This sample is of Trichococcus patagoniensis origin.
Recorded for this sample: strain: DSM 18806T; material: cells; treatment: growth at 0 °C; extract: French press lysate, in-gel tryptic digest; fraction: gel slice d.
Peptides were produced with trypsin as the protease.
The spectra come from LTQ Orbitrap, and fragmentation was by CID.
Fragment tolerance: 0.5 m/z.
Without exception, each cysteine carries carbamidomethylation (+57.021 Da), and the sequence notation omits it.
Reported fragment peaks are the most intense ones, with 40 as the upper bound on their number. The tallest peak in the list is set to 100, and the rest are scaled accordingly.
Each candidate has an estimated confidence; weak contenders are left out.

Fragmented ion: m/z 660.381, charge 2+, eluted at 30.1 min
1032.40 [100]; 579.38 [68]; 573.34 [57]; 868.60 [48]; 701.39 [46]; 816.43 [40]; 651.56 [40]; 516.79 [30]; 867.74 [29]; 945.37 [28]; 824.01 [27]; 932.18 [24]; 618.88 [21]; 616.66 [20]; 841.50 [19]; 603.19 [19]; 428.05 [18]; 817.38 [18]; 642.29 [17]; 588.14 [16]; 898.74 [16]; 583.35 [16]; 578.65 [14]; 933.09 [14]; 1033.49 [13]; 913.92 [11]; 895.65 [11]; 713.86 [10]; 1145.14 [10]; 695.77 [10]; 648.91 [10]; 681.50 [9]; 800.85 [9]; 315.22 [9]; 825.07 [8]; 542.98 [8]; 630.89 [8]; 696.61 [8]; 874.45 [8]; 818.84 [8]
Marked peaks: 516.79 (y9²⁺) | 573.34 (y10²⁺) | 588.14 (y5) | 616.66 (y11²⁺) | 651.56 (precursor-H2O²⁺) | 701.39 (y6) | 816.43 (y7) | 817.38 (y7 iso1) | 932.18 (b9) | 933.09 (b9 iso1) | 945.37 (y8) | 1032.40 (y9) | 1033.49 (y9 iso1)
Proposed peptide: SSISEDLSIIKK [0.99]
Modifications: none | Chemical formula: C57H102N14O21 | Calculated monoisotopic mass: 1318.7344 Da | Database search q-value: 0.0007 | Protein match: Purine operon repressor PurR (C8U37_10353, A0A2T5IPD0) | Protein's organism: Trichococcus patagoniensis | Residues whose order the peaks leave open: S8-I9, I10-K12